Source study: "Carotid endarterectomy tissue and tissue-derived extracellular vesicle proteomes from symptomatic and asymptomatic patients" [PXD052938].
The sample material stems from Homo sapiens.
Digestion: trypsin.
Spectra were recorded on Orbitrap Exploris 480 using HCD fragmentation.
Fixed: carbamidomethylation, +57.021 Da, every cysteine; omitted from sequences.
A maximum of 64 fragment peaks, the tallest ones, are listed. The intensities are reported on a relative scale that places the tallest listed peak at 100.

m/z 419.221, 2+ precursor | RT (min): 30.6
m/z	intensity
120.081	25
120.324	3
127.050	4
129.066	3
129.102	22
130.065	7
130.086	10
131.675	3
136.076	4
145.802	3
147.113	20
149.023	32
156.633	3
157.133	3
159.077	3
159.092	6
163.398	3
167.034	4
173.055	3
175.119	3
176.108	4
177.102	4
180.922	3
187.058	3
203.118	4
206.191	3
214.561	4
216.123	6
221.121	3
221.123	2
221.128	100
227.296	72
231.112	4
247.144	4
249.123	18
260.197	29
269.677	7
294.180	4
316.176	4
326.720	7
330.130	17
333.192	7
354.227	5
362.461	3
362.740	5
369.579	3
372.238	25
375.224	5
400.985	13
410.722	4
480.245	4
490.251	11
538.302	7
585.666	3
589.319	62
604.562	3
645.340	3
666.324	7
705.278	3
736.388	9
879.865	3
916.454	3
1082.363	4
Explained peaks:
  147.113 y1
  260.197 y2
  375.224 y3
  490.251 y4
  589.319 y5
  736.388 y6
  249.123 b2
  129.102 y1-H2O
  130.086 y1-NH3
  231.112 b2-H2O
  221.128 a2
  247.144 internal FV
  330.130 internal VDD
  120.081 F immonium
Putative peptide: TFVDDIK
Posterior probability: 99%
Mods: none | Calculated mass: 836.4280 Da | Bond coverage: 6 of 6 | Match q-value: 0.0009 | Organism: Homo sapiens | Specificity: one end was not made by the enzyme | Order not shown by the fragments: none